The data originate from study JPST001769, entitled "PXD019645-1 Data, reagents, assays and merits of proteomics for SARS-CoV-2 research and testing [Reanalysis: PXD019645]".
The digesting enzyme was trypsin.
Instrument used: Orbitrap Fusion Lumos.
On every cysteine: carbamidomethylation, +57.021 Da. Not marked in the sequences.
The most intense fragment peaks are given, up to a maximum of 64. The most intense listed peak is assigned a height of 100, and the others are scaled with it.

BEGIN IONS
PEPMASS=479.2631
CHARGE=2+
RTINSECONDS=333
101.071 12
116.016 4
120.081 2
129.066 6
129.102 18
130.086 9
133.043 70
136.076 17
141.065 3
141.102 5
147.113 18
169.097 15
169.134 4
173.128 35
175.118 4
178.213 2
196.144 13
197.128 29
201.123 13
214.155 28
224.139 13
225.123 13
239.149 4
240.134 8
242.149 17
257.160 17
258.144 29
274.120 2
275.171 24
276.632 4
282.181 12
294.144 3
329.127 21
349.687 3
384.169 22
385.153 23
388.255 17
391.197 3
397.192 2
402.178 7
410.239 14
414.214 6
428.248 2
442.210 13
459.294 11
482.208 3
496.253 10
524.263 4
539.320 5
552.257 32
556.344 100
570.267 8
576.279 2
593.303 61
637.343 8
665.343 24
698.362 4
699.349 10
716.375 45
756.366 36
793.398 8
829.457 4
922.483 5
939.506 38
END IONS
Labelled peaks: y1 +K = 147.113, y2 +Q = 275.171, y3 +I = 388.255, y4 +A = 459.294, y5 +P = 556.344, y6 +C = 716.375, y7 +L = 829.457, b2 +QL = 242.149, b3 +C = 402.178, b5 +PA = 570.267, y1-H2O = 129.102, y1-NH3 = 130.086, y2-H2O = 257.160, y2-NH3 = 258.144, y5-NH3 = 539.320, y6-NH3 = 699.349, b2-H2O = 224.139, b2-NH3 = 225.123, b3-H2O = 384.169, b3-NH3 = 385.153, b4-NH3 = 482.208, b5-H2O = 552.257, b6-H2O = 665.343, b7-H2O = 793.398, a1 = 101.071, a2 = 214.155, internal PA-CO = 141.102, internal PA = 169.097, internal LC = 274.120, internal PAI = 282.181, internal CPA = 329.127, internal PAIQ = 410.239, internal LCPA = 442.210, imm(C(cam)) = 133.043
Candidate peptides:
- QLCPAIQK - very strong, 99%
Modified residues: only the fixed ones | Formula: C41H72N12O12S | Monoisotopic mass: 956.5113 Da | Precursor error: +0.3 ppm | Matched intensity: 67% | Bond coverage: 7 of 7 | Order not shown by the fragments: none